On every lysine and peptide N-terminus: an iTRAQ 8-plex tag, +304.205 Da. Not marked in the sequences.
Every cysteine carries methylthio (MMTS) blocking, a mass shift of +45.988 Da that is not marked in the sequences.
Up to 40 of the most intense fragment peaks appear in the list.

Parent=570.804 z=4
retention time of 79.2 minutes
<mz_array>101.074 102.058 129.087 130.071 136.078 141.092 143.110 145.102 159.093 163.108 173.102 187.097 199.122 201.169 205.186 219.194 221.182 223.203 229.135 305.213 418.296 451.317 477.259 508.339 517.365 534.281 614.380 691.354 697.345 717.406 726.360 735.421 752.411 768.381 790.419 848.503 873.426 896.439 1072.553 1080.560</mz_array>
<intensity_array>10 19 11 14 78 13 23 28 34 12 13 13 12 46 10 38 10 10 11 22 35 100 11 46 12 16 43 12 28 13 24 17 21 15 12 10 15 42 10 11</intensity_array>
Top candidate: GN[+0.9840]GYAQIAVGTDDVYK (0.98)
PTMs: deamidation on N2
Chemical formula: C87[13C]14H158N24[15N]2O33
Theoretical neutral mass: 2279.1895 Da
Bonds covered: 8 of 15
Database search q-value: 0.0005
Protein: lactoylglutathione lyase (LLUT_LOCUS31768, A0AAV1YAA3)
Location: 211-226
Residues whose order the peaks leave open: G1-N2, I7-A8, V9-V14
Peak annotations: whole tag 305.213, y1 451.317, b2 477.259, b3 534.281, y2 614.380, b4 697.345, b5 768.381, b6 896.439, b8 1080.560

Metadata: Species listed for the study: Lupinus albus and Lupinus mutabilis. Axes ground in liquid nitrogen, Tris buffer extraction, TCA/acetone precipitation, FASP digestion, iTRAQ 8plex labelling, pooled, high-pH reversed-phase fractionation (25 fractions), LC-MS/MS on Q Exactive. Experimental condition: material: embryonic axes; time: 96 h in vitro culture; medium: Heller medium. The enzyme used for digestion was trypsin. Acquired on Q Exactive.